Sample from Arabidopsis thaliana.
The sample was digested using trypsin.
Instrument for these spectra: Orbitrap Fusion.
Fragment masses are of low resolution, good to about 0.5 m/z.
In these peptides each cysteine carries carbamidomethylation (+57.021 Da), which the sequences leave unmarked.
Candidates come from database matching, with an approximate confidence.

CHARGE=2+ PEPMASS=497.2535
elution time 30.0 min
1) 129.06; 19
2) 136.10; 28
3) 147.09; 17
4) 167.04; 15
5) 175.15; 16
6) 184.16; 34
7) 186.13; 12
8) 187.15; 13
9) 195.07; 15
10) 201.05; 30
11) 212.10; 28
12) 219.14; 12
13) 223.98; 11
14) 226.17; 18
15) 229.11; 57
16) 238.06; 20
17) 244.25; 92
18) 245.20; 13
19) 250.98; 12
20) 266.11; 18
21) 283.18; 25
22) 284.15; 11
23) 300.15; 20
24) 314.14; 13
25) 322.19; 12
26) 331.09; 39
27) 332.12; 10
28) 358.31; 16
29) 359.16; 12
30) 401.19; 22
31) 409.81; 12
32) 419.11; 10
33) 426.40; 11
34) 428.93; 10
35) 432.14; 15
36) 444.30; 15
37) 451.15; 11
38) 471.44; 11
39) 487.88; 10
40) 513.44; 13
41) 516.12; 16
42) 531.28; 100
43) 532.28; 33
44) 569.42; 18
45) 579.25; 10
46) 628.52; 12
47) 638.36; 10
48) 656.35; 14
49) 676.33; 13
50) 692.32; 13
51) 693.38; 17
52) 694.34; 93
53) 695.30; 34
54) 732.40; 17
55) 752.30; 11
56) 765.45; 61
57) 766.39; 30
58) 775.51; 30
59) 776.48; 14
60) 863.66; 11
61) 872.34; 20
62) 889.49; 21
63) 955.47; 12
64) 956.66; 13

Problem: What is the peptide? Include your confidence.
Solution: NNAYSLSPK (confidence 99%)

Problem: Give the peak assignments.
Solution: 147.09 = y1, 244.25 = y2, 331.09 = y3, 444.30 = y4, 531.28 = y5, 266.11 = y5 2+, 694.34 = y6, 765.45 = y7, 229.11 = b2, 300.15 = b3, 129.06 = y1-H2O, 226.17 = y2-H2O, 314.14 = y3-NH3, 676.33 = y6-H2O, 212.10 = b2-NH3, 283.18 = b3-NH3, 732.40 = b7-H2O, 201.05 = a2, 136.10 = imm(Y), 532.28 = y5 isotope, 695.30 = y6 isotope, 766.39 = y7 isotope